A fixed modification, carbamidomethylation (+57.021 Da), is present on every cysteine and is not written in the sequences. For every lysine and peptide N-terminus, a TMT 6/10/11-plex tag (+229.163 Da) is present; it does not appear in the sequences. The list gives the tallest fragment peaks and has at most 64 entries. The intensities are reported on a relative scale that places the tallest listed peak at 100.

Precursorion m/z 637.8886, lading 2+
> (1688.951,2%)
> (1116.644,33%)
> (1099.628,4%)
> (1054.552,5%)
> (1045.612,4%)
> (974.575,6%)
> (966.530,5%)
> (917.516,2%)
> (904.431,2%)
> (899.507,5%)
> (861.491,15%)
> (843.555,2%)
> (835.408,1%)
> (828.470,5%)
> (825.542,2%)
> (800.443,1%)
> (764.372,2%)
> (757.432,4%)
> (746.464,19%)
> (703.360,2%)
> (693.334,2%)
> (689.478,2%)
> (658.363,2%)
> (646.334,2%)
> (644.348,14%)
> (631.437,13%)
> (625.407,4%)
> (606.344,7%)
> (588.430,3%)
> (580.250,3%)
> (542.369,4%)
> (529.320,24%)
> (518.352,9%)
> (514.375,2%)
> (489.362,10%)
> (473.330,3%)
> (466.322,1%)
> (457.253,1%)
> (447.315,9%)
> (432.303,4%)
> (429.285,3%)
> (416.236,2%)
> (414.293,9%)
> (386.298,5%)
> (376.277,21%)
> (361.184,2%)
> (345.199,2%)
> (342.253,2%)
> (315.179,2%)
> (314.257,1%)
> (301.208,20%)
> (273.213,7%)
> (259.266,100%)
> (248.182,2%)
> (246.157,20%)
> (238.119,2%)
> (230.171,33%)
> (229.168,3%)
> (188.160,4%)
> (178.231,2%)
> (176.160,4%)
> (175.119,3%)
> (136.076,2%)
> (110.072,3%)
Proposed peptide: AIN[+0.9840]DIAAK
Assignment confidence: 99%
Monoisotopic mass: 1273.7647 Da; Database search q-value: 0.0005; Protein: Glycolate oxidase subunit GlcD (glcD, P94535); Species: Bacillus subtilis; Measured neutral mass: 1273.763 Da; Residues whose order the peaks leave open: none
Peak identities: 230.17 (whole tag), 273.21 (a1), 301.21 (b1), 376.28 (y1), 386.30 (a2), 414.29 (b2), 447.32 (y2), 518.35 (y3), 529.32 (b3), 631.44 (y4), 644.35 (b4), 746.46 (y5), 757.43 (b5), 828.47 (b6), 861.49 (y6), 899.51 (b7), 974.58 (y7)

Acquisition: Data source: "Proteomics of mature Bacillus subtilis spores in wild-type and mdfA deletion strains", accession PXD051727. The sample originates from Bacillus subtilis PY79. Enzymatic digestion was performed using trypsin. The peptides were measured on Orbitrap Fusion.